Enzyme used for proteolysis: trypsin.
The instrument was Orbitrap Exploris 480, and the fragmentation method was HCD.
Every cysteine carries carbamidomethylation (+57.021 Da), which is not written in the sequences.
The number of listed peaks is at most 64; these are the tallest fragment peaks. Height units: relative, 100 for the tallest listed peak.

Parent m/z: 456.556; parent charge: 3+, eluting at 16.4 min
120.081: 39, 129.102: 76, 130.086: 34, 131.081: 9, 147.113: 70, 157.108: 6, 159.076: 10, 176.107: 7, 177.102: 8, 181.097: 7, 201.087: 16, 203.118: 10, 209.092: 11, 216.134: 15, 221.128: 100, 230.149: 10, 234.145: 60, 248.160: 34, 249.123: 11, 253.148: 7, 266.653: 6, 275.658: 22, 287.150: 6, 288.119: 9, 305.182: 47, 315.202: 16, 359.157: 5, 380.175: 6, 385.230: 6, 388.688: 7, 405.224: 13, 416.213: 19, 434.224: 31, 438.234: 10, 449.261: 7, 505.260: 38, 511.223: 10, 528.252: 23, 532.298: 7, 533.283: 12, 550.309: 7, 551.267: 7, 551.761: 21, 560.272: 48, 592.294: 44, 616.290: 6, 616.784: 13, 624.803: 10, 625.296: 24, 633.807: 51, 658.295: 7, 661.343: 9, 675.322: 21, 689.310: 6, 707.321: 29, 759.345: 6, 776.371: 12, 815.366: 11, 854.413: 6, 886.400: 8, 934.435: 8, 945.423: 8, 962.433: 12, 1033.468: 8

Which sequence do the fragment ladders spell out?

The precursor m/z of 456.556 at charge 3+ translates to a neutral mass of 1366.646 Da.

Stepping through the y ions from the C-terminus, beginning from water plus a proton (19.018):
y1 147.113: +128.095 = K
y2 234.145: +87.032 = S
y3 305.182: +71.037 = A
y4 434.224: +129.042 = E
y5 505.260: +71.036 = A
y6 592.294: +87.034 = S
y7 707.321: +115.027 = D
Last y ion to MH+: 660.33 = an unread stretch

For the b series, read from the N-terminus and start from a proton (1.007):
b2 249.123: +248.116 = a gap that fits F + T (order open)
b3 405.224: +156.101 = R
b4 533.283: +128.059 = Q
b5 661.343: +128.060 = Q
b6 776.371: +115.028 = D
b8 934.435: +158.064 = a gap that fits A + S, or G + T (order open)

Together the steps give <gap 248.116>RQQDSAEASK, with each open stretch written as its mass.

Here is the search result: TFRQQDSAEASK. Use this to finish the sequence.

Gap 248.116 -> TF (248.116)
Peptide mass: 1366.648 Da (calculated).

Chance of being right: 99%
Annotated peaks: 120.081 = F immonium, 129.102 = y1-H2O+, 130.086 = y1-NH3+, 131.081 = internal-SA-CO, 147.113 = y1+, 159.076 = internal-SA, 201.087 = internal-AE, 203.118 = b3++, 216.134 = y2-H2O+, 221.128 = a2+, 234.145 = y2+, 249.123 = b2+, 288.119 = internal-SAE, 305.182 = y3+, 359.157 = internal-SAEA, 380.175 = b6-NH3++, 388.688 = b6++, 405.224 = b3+, 416.213 = y4-H2O+, 434.224 = y4+, 505.260 = y5+, 528.252 = internal-RQQD, 533.283 = b4+, 551.267 = y10-H2O++, 551.761 = y10-NH3++, 560.272 = y10++, 592.294 = y6+, 624.803 = y11-H2O++, 625.296 = y11-NH3++, 633.807 = y11++, 661.343 = b5+, 689.310 = y7-H2O+, 707.321 = y7+, 759.345 = b6-NH3+, 776.371 = b6+, 934.435 = b8+, 945.423 = y9-H2O+